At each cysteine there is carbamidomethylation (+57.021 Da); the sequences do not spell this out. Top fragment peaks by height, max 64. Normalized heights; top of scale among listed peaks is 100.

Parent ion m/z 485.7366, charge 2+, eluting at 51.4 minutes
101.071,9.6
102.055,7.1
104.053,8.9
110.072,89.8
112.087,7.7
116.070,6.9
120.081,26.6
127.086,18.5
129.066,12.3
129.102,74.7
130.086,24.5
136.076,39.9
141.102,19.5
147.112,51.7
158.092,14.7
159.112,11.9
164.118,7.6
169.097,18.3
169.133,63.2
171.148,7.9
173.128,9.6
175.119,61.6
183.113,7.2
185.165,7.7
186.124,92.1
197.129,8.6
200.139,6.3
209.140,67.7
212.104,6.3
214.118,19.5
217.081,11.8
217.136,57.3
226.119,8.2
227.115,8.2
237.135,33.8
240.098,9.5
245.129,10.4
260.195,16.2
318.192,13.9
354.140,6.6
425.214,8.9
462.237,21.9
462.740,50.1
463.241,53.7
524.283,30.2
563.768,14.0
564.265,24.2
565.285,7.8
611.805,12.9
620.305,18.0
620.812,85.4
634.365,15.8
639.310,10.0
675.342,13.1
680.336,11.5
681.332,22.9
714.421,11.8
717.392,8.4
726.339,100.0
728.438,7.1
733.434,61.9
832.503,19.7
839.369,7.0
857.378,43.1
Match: IMSDVYSR
Probability correct: 99%
Other candidates: none
Modified residues: none
Molecular formula: C41H67N11O14S
Error: -0.3 ppm
Bonds covered: 6 of 7
Protein: A-kinase anchor protein 13 (Akap13, E9Q394)
Position in protein: 1978-1985
Taxon: Mus musculus
Measured neutral mass: 969.459 Da
Residues the ladder does not order: Y6-S7
Marked peaks:
mz,ion
104.053,imm M
112.087,imm R-NH3
136.076,imm Y
158.092,y1-NH3
175.119,y1
217.136,a2
245.129,b2
425.214,y3
524.283,y4
639.310,y5
726.339,y6
839.369,y7-H2O
857.378,y7

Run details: The analysed material came from Mus musculus. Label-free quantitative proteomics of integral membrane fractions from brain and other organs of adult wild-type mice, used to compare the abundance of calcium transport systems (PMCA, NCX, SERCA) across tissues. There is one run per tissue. The protease used was trypsin.